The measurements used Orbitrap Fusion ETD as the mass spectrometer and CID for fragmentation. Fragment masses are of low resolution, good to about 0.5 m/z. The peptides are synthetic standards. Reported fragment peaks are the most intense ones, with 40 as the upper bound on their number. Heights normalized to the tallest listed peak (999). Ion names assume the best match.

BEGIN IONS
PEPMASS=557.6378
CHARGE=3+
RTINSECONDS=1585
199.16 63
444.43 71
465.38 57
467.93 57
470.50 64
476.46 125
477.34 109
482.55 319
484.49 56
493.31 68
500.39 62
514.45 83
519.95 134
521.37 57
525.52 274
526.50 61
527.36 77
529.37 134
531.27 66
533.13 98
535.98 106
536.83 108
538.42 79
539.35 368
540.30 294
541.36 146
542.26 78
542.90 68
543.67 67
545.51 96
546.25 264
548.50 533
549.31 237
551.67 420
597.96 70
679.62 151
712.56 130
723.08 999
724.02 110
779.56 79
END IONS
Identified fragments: 484.49 is y8(2+); 679.62 is y11(2+) +HRP; 723.08 is y12(2+) +S; 482.55 is y12(3+); 779.56 is y13(2+) +L; 519.95 is y13(3+); 467.93 is b8(2+); 597.96 is b10(2+) +FL; 199.16 is a2; 551.67 is precursor-H2O(3+)
Hits:
  LLSHRPTEFLQSSR: 0.99
Theoretical neutral mass: 1669.8900 Da
Cleavages seen: 6 of 13
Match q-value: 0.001
Precursor neutral mass: 1669.892 Da